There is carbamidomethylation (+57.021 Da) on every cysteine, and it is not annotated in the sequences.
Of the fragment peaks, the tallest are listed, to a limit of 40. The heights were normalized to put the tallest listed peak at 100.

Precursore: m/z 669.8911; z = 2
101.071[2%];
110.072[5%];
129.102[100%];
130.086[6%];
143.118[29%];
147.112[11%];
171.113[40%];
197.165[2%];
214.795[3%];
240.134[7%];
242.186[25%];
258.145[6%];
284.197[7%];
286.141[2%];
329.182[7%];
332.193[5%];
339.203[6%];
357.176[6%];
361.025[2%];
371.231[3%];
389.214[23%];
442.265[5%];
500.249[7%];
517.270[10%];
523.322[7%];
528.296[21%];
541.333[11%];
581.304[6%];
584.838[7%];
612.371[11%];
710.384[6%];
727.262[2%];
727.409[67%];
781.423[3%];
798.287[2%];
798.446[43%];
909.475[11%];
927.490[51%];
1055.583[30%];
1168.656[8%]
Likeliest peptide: KELLQPLVNER
Confidence in the match: probable, 90%
Mods: none | Elemental formula: C59H103N17O18 | Theoretical neutral mass: 1337.7667 Da | Share of listed intensity explained: 20% | Bond coverage: 4 of 10 | Source protein: Mab-21-like HhH/H2TH-like domain-containing protein (DPMN_143276, A0A9D4GFY5) | Position in protein: 105-115 | Species: Dreissena polymorpha | Measured neutral mass: 1337.768 Da | Residues whose order the peaks leave open: K1-E2, L4-Q5, P6-L7, V8-R11
Peak identities:
* 101.071 = Q immonium
* 240.134 = b2-H2O
* 258.145 = b2
* 371.231 = b3
* 500.249 = y4-NH3
* 517.270 = y4
* 612.371 = b5
* 710.384 = y6-NH3
* 727.409 = y6

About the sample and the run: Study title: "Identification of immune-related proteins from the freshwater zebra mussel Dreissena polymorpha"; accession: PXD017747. The sample under study is from Dreissena polymorpha. Protein digestion was performed with trypsin. What were the spectra measured on? Q Exactive HF.